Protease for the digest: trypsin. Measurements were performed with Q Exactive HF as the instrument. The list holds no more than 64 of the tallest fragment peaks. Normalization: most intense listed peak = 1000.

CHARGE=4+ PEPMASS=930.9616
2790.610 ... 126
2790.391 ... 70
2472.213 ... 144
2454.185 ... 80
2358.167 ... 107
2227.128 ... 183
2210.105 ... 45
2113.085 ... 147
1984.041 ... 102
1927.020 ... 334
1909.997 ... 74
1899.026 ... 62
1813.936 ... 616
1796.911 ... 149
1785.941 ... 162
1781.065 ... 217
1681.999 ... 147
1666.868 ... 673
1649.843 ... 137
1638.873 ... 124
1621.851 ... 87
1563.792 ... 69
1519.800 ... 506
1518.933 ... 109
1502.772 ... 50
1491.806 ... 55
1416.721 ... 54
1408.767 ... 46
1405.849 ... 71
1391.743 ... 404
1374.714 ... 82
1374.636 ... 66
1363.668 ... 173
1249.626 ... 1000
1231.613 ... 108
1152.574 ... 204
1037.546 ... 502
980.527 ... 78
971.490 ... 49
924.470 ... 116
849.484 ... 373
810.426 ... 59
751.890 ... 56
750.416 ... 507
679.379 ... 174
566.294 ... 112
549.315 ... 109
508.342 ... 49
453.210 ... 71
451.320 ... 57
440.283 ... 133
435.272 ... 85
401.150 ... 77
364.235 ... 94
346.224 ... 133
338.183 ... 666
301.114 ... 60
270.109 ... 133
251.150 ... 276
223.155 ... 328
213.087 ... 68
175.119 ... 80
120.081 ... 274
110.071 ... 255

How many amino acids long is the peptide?
29 residues.

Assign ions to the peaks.
175.119	y1
338.183	y2
453.210	y3
566.294	y4
679.379	y5
750.416	y6
849.484	y7
980.527	y8
1037.546	y9
1152.574	y10
1249.626	y11
1363.668	y12
1391.743	b9
1519.800	b10
1666.868	b11
1813.936	b12
1927.020	b13
1984.041	b14
2113.085	b15
2227.128	b16
2358.167	b17
2472.213	b18
1231.613	y11-18
1374.714	b9-17
1502.772	b10-17
751.890	b10-17^2+
1649.843	b11-17
1796.911	b12-17
1909.997	b13-17
2210.105	b16-17
2454.185	b18-18
1491.806	a10
1638.873	a11
1785.941	a12
1899.026	a13
213.087	int. PD
270.109	int. PDG
301.114	int. GEN
401.150	int. PDGM
110.071	Imm-H
120.081	Imm-F

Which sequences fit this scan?
(tmtpro)-HILANFNNYQFFIGENMNPDGMVALLDYR
Estimated confidence: 99%
Close rivals: none in contention